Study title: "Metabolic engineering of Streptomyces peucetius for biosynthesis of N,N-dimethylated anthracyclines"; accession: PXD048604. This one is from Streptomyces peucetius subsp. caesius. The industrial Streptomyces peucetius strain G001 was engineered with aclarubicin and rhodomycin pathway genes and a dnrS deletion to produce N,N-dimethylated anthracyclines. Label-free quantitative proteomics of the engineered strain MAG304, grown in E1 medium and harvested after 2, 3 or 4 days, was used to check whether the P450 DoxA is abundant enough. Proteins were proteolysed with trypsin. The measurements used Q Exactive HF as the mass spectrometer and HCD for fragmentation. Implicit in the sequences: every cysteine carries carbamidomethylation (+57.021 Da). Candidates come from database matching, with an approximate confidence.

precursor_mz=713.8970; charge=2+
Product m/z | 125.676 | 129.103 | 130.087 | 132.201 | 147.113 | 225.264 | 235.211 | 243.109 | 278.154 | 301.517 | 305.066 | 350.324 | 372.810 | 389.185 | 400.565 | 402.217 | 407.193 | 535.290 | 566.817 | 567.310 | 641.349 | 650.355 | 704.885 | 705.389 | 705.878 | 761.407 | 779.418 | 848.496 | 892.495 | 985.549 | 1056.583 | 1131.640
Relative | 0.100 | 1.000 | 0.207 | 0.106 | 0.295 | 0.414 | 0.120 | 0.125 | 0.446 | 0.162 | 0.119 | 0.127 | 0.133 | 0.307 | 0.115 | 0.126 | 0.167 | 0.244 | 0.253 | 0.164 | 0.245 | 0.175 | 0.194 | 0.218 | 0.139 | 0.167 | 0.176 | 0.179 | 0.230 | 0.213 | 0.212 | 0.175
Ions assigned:
y1-H2O 129.103
y1-NH3 130.087
y1 147.113
internal NQ 243.109
y2 278.154
y3-H2O 389.185
y3 407.193
y4 535.290
b10-NH3^2+ 566.817
parent-H2O^2+ 704.885
parent-NH3^2+ 705.389
b7-H2O 761.407
b7 779.418
y7 848.496
b8 892.495
y8 985.549
y9 1056.583
b10-H2O 1131.640
Possible identities: {"KNQAHTVIKEMK": "confident"}
PTMs: none; Monoisotopic mass: 1425.7762 Da; Precursor mass error: +2.3 ppm; Explained intensity: 68%; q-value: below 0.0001; Taxon: Streptomyces peucetius; Observed mass: 1425.779 Da; Residues the ladder does not order: K1-Q3, T6-V7